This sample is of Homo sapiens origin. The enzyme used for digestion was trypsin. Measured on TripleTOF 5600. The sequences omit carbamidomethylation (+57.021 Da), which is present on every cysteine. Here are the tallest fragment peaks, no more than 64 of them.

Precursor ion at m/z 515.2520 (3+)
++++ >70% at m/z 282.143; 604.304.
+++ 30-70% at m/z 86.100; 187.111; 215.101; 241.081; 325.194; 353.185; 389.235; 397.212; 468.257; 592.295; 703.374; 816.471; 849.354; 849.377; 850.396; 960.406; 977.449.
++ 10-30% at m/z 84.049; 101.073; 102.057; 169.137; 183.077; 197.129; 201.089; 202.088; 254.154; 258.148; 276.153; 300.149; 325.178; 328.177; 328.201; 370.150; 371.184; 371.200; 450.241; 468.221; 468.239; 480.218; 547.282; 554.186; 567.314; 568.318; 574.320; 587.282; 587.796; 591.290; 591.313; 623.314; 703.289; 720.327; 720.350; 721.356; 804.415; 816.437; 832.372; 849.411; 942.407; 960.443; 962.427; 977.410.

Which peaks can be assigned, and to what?
y2 (276.153); y3 (389.235); y5 (591.290); y6 (720.350); y7 (849.377); y8 (977.449); y10++ (587.282); b2 (201.089); b3 (300.149); b4 (371.184); b5 (468.239); b6 (567.314); y2-H2O (258.148); y7-NH3 (832.372); y8-NH3 (960.406); y8-H2O++ (480.218); b2-H2O (183.077); b3-H2O (282.143); b4-H2O (353.185); b5-H2O (450.241)

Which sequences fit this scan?
EAVAPVQEESDLEK, firm

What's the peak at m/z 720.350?
The peak at m/z 720.350 belongs to y6, i.e. the last 6 residues (ESDLEK), charge 1+.